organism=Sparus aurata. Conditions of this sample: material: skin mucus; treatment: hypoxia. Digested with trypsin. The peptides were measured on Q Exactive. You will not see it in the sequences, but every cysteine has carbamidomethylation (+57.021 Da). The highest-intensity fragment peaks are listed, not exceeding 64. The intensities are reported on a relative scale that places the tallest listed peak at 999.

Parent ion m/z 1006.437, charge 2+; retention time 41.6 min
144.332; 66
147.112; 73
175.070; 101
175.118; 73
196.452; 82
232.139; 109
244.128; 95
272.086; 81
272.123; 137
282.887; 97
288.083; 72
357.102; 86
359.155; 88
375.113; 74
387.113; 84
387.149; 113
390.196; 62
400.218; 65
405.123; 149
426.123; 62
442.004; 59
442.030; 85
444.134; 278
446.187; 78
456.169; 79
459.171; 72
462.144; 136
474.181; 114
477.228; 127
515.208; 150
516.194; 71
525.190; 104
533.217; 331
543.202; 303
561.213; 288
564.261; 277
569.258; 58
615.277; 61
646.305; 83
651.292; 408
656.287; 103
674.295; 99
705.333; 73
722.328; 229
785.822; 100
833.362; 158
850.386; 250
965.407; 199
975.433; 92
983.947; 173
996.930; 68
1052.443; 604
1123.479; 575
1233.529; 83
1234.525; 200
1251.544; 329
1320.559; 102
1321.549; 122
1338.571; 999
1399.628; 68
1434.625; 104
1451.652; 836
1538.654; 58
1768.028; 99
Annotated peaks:
y13	1338.57
y14	1451.65
y10	1052.44
y11	1123.48
y6	651.29
a6	533.22
y12	1251.54
b6-H2O	543.20
b6	561.21
b5-H2O	444.13
y5	564.26
y8	850.39
y7	722.33
y9	965.41
y8-NH3	833.36
b4	405.12
internal-DGV	272.12
b5	462.14
y4	477.23
y13-NH3	1321.55
internal-DDGV	387.15
y14-NH3	1434.63
b7-H2O	656.29
y13-H2O	1320.56
b2	175.07
b7	674.30
b4-H2O	387.11
a7	646.31
y12-H2O	1233.53
b3-H2O	272.09
internal-SDDG	375.11
y1	147.11
internal-DDG	288.08
internal-LSQA	400.22
y3	390.20
Likeliest peptide: SSDDGVLSQASDQASSSNEK (confidence 0.99)
PTMs: none; Monoisotopic mass: 2010.8614 Da; Bonds covered: 16 of 19; Protein match: Zona occludens protein 1 (TJP1, A0A671VA51); Measured neutral mass: 2010.859 Da